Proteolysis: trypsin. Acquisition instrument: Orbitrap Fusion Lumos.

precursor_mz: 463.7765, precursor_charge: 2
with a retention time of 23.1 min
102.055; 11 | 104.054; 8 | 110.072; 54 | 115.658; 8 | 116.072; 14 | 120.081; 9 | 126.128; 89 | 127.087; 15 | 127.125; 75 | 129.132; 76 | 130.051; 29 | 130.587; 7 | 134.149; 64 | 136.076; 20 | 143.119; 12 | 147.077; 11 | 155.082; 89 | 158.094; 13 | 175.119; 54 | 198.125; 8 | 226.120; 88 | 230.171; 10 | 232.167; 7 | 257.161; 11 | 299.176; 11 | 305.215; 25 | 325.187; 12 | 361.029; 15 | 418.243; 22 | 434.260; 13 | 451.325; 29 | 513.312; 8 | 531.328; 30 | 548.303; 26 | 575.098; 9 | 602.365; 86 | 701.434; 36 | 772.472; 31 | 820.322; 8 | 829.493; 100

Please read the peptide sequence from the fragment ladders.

For the precursor at m/z 463.7765 in charge state 2+, the neutral mass is 925.538 Da.

Series: y; read from: C-terminus; start: water plus a proton (19.018):
y1 175.119: +156.101 = R
y ion 418.243: +243.124 = a gap that could be D + K, or R + S
y ion 531.328: +113.085 = L/I
y ion 602.365: +71.037 = A
y ion 701.434: +99.069 = V
y ion 772.472: +71.038 = A
y ion 829.493: +57.021 = G
Gap between the last y ion and the whole peptide (MH+): 97.05 = P

The b ladder begins at 1.007 (a proton) and is read from the N-terminus:
b2 155.082: +154.075 = a gap that could be G + P
b3 226.120: +71.038 = A
b4 325.187: +99.067 = V

The steps fix PGAVAL(243.124 Da)R, where a mass stands for residues that they leave open. Read L as L or I.

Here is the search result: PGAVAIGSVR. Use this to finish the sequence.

The gap of 243.124 is GSV, calculated 243.122.
Peptide mass: 925.535 Da (calculated).

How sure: 99%
Fragment assignments: a2 127.087, b2 155.082, y1-17 158.094, y1 175.119, a3 198.125, b3 226.120, y2-17 257.161, b4 325.187, y4 418.243, y5-18 513.312, y5 531.328, y6 602.365, y7 701.434, y8 772.472, y9 829.493